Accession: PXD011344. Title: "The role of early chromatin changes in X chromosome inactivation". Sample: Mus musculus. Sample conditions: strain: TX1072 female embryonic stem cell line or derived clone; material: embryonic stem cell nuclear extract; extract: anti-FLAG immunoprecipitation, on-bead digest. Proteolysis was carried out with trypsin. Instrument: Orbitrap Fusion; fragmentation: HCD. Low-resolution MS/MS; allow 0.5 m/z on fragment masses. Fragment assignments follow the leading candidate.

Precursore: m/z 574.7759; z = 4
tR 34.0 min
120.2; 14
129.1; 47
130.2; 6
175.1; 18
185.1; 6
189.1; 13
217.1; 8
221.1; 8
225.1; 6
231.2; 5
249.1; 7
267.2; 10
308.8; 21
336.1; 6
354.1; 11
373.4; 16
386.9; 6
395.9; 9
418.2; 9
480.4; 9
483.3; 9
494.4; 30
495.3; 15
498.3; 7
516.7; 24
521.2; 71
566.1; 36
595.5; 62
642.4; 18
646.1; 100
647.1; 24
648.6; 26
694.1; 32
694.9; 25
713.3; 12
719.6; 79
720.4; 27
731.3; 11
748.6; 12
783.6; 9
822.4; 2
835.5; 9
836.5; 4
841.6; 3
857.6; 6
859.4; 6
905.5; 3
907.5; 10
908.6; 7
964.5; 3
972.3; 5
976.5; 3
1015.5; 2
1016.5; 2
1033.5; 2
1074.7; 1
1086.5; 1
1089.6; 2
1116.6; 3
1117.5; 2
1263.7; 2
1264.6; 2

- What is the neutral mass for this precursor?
  2295.074 Da, found by subtracting 1.00728 from the m/z and multiplying the difference by 4.

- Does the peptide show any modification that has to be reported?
  None to report.

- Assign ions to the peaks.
  y1 (175.1), y5^2+ (308.8), y6^2+ (373.4), y8^2+ (494.4), y10^2+ (595.5), y11^2+ (646.1), y12^2+ (719.6), y13^2+ (783.6), y15^2+ (907.5), y16^2+ (972.3), y16^3+ (648.6), y17^3+ (694.1), b2 (217.1), b3 (354.1), b4 (483.3), b6 (731.3), b7 (859.4), b3-H2O (336.1), b6-H2O (713.3), b9-H2O (1089.6), a2 (189.1), imm F (120.2)

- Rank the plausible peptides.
  * SEHETFKFTSDLEEGRLDR (99%)

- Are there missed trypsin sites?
  It contains 2, located after K7 and R16.

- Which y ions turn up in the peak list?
  y1, y5, y6, y8, y10, y11, y12, y13, y15, y16 and y17.